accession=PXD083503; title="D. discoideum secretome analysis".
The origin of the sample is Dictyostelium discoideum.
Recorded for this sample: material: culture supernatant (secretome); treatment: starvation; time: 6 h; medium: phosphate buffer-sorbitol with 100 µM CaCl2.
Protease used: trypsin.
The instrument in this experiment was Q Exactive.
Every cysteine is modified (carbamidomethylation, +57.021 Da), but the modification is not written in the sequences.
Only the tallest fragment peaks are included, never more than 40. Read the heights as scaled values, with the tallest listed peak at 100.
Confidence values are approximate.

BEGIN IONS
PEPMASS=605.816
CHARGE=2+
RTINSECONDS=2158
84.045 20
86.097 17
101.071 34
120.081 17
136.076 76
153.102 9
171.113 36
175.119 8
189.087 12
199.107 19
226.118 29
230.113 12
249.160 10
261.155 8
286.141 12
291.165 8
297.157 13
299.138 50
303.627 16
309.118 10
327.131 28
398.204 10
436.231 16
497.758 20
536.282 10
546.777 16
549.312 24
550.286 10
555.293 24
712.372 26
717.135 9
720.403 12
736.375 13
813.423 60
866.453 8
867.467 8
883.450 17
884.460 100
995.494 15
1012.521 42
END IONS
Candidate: TPQATYINFR (99%)
Formula: C55H83N15O16; Monoisotopic mass: 1209.6142 Da; Observed mass: 1209.617 Da; Order taken from the database: N8-F9
Matched peaks:
- immonium Q-NH3, 84.045
- immonium L/I, 86.097
- immonium Q, 101.071
- immonium F, 120.081
- immonium Y, 136.076
- a2, 171.113
- y1, 175.119
- b2, 199.107
- int. PQ, 226.118
- int. PQA, 297.157
- b4, 398.204
- y3, 436.231
- y8-H2O++, 497.758
- y9-NH3++, 546.777
- y4, 549.312
- y9++, 555.293
- y5, 712.372
- y6, 813.423
- y7-H2O, 866.453
- y7, 884.460
- y8-NH3, 995.494
- y8, 1012.521